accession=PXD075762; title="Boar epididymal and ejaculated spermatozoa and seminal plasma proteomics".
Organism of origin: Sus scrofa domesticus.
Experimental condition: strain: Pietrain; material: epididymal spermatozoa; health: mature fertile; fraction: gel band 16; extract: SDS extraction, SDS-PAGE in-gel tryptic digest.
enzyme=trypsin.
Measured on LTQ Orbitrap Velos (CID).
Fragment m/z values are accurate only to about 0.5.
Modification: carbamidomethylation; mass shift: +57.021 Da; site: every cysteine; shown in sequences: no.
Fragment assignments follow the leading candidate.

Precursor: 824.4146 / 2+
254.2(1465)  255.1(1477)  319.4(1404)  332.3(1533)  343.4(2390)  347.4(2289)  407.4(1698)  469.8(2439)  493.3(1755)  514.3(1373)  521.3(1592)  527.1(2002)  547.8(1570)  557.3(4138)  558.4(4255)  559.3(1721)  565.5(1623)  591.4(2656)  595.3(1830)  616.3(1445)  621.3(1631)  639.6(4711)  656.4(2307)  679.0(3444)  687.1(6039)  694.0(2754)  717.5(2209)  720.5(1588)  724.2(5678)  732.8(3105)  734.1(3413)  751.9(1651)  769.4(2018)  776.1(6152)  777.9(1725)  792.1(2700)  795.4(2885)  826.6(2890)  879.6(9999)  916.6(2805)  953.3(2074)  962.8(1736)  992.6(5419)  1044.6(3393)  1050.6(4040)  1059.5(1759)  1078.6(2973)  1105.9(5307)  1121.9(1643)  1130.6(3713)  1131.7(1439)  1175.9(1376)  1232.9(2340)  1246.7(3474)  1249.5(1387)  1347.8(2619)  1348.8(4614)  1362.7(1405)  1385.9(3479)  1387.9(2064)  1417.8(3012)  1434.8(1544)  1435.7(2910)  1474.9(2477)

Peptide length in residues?
14 residues.

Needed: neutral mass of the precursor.
That works out to 1646.815 Da: (m/z − 1.00728) × 2.

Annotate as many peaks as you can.
879.6: y7; 992.6: y8 +I; 1347.8: y11 +PEE; 1434.8: y12 +S; 656.4: b6; 769.4: b7 +I; 916.6: b8 +F; 1044.6: b9 +Q; 1246.7: b11 +MA; 1417.8: y12-NH3

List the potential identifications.
GRSPEEIFQMALNR
Confidence: 0.99

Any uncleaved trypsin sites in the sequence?
Number missed: 1, directly after R2.

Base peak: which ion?
The peak at m/z 879.6 is assigned to y7, which represents the last 7 residues (FQMALNR), charge 1+.